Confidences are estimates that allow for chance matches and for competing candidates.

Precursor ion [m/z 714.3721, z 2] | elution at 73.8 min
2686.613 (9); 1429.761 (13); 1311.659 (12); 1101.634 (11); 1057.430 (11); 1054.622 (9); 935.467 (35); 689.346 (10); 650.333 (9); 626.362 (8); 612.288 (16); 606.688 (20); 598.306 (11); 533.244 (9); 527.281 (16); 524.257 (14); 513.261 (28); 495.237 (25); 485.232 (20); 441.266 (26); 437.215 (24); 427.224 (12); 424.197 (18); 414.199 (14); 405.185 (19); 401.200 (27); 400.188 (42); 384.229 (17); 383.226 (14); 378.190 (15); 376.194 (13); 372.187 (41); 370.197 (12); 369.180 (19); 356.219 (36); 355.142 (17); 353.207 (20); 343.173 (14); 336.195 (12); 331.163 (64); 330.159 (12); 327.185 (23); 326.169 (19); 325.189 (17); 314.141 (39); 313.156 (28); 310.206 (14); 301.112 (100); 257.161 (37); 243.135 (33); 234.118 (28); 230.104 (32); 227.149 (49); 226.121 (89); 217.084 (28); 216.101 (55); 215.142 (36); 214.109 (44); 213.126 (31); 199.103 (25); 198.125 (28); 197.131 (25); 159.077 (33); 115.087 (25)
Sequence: DAGGVLLEITQPQS (0.90)
Modified residues: none
Mass error: -0.5 ppm
Bond coverage: 5 of 13
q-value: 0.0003
Taxon: Corynebacterium glutamicum
Neutral mass: 1426.730 Da
Residues whose order the peaks leave open: D1-G4, E8-Q11, P12-S14
Assigned peaks: y3 at 331.163, b4 at 301.112, b5 at 400.188, b6 at 513.261, b7 at 626.362, y2-NH3 at 217.084, y3-H2O at 313.156, y3-NH3 at 314.141, a2 at 159.077, a3 at 216.101, a5 at 372.187, int LLE at 356.219

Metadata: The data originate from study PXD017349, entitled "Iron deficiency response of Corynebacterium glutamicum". Source organism: Corynebacterium glutamicum ATCC 13032. For digestion, trypsin was used. Measurements were performed with TripleTOF 6600 as the instrument.